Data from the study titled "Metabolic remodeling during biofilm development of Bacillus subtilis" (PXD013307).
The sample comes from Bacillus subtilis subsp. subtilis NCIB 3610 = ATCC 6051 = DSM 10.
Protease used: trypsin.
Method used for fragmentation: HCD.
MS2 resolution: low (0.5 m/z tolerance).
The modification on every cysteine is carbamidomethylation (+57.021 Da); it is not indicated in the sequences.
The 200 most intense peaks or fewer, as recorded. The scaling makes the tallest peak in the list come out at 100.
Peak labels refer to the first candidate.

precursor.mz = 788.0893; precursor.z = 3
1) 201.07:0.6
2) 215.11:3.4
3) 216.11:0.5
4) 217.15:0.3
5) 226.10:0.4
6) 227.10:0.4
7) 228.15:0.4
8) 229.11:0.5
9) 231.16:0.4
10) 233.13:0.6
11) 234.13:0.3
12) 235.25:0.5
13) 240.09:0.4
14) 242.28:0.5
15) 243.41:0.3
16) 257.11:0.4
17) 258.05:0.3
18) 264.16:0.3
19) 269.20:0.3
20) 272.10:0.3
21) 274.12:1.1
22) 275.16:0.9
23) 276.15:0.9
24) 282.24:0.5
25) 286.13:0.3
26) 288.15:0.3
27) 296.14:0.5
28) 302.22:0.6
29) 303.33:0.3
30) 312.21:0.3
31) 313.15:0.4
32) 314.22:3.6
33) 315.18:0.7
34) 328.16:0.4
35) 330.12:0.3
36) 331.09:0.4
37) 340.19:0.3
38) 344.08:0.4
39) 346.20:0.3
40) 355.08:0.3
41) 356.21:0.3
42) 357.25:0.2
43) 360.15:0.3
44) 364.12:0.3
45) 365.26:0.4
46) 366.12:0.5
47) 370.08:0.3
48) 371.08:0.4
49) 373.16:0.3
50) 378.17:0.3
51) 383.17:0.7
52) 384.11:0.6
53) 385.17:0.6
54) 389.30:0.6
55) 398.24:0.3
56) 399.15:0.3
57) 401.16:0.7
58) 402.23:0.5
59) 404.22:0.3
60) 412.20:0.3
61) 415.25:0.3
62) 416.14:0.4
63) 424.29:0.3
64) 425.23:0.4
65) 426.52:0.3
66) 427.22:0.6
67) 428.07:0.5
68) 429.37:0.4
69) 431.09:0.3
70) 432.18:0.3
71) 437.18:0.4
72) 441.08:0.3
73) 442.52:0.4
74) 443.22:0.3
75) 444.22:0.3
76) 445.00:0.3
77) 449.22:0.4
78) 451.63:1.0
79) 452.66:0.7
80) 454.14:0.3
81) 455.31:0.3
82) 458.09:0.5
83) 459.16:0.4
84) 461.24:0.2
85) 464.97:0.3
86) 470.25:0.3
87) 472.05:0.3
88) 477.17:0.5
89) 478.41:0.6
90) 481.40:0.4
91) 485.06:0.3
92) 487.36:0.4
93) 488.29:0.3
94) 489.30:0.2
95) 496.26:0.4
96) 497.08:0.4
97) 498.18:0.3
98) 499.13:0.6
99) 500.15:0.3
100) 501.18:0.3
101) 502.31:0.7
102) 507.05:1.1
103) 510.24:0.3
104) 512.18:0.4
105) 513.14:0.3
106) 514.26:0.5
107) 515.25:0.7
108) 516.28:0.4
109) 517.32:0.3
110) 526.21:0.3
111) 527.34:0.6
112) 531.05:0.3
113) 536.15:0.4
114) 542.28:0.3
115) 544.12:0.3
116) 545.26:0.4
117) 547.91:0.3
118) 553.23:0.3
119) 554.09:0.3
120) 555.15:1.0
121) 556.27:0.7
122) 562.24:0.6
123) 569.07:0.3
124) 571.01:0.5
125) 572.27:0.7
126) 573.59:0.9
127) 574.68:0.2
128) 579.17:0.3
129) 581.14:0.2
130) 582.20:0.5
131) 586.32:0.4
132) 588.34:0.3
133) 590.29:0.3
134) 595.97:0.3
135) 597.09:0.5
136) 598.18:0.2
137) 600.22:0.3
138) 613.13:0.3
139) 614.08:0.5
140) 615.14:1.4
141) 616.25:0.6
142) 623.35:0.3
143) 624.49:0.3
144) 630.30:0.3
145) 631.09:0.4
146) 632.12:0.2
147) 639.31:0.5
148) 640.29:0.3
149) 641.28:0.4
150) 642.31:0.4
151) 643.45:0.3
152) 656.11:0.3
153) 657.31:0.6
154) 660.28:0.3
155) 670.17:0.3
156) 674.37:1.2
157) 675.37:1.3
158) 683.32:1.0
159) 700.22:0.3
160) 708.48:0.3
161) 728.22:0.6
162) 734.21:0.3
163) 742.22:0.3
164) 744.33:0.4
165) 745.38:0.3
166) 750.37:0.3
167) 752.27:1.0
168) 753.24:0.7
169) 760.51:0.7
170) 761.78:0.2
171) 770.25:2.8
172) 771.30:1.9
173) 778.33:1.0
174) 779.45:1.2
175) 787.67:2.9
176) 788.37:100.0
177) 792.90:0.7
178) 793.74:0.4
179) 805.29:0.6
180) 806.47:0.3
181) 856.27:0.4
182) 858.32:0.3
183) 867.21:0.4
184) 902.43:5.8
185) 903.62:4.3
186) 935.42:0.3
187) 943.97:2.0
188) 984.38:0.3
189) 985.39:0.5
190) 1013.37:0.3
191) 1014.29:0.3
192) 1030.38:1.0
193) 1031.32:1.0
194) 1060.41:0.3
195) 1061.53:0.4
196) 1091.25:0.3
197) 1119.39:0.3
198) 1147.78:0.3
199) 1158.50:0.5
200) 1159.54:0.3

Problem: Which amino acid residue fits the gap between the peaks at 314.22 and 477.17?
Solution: Here the gap is 162.95, a match for tyrosine (Y) with its residue mass of 163.06.

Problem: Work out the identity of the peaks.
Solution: 276.15 y2; 389.30 y3; 502.31 y4; 674.37 y6; 805.29 y7; 902.43 y8; 792.90 y14^2; 943.97 y17^2; 215.11 b2; 314.22 b3; 477.17 b4; 778.33 b7; 779.45 b14^2; 296.14 b3-H2O; 770.25 b14-H2O^2; 806.47 y7 M+1; 903.62 y8 M+1

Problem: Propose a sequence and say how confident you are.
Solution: TLVYPGFPTDLQQPMTALLTR, probability 99%

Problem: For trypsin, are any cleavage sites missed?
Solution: Missed cleavages: none.

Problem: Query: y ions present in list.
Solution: y2, y3, y4, y6, y7, y8, y14 and y17.